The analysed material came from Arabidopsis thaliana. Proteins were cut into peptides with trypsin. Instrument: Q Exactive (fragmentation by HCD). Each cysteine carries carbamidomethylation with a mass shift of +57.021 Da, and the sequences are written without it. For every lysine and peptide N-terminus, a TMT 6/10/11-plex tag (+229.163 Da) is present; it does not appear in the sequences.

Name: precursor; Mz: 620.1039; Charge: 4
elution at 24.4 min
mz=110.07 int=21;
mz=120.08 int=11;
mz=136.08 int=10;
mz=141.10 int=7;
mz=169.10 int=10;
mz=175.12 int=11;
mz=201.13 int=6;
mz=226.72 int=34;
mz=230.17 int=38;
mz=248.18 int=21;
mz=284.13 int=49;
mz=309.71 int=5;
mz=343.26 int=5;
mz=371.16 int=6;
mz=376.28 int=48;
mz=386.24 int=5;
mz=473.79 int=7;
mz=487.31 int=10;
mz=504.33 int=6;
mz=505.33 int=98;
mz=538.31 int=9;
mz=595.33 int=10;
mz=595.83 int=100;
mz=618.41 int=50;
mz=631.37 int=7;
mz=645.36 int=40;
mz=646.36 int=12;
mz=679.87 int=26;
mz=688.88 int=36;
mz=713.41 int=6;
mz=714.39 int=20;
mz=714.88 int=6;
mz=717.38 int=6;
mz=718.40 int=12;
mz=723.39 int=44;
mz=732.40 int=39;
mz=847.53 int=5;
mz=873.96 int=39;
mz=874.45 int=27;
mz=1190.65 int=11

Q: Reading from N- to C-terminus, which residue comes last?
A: Residue: lysine (K).

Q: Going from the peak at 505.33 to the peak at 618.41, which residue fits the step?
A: Observed 113.08, residue mass 113.08, matched to leucine or isoleucine (L/I).

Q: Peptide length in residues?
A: Number of residues: 16.

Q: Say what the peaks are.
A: 595.83 -> b6^2+; 505.33 -> y2; 618.41 -> y3; 284.13 -> int. PAD; 376.28 -> y1; 723.39 -> b9-H2O^2+; 645.36 -> b7^2+; 873.96 -> b12^2+; 732.40 -> b9^2+; 230.17 -> tag ion; 688.88 -> b8^2+; 874.45 -> b12^2+ isotope; 679.87 -> b8-H2O^2+; 1190.65 -> b6; 169.10 -> int. PA; 487.31 -> y2-H2O; 538.31 -> b5^2+; 473.79 -> b4^2+; 141.10 -> int. PA-CO; 371.16 -> int. SPAD; 309.71 -> y3^2+

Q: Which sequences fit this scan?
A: {"KETEEDVSSPADIIEK": "99%"}

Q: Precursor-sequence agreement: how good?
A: The expected m/z is 620.0952, making the error +14.0 ppm.